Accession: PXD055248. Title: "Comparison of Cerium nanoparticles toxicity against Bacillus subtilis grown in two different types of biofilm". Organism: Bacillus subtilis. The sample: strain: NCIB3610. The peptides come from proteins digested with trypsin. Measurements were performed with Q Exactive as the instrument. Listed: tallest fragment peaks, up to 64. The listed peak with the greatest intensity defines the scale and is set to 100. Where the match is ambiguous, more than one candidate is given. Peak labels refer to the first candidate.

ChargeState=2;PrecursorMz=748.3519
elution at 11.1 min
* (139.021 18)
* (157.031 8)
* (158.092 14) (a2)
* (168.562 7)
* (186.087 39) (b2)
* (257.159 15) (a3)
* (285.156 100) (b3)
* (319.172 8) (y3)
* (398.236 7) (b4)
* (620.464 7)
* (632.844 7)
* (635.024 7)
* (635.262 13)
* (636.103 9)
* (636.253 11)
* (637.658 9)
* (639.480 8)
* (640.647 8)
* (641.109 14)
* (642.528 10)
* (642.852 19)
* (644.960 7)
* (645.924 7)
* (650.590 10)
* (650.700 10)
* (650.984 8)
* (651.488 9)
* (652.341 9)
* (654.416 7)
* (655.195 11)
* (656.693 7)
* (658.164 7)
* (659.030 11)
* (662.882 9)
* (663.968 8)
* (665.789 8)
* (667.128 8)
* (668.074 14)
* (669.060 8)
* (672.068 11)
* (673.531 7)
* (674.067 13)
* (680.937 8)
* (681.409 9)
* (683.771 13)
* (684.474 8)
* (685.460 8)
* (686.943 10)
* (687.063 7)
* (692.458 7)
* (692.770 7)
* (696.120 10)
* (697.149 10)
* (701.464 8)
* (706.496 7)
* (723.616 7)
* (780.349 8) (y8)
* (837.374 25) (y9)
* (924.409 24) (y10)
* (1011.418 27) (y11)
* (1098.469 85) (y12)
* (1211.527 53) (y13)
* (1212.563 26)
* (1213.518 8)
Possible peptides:
* NAVISSSGGSSTEGSR - very strong
Modified residues: none; Calculated monoisotopic mass: 1494.6910 Da; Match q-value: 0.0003; Protein's organism: Bacillus subtilis; Residues whose order the peaks leave open: N1-A2, G9-E13, G14-R16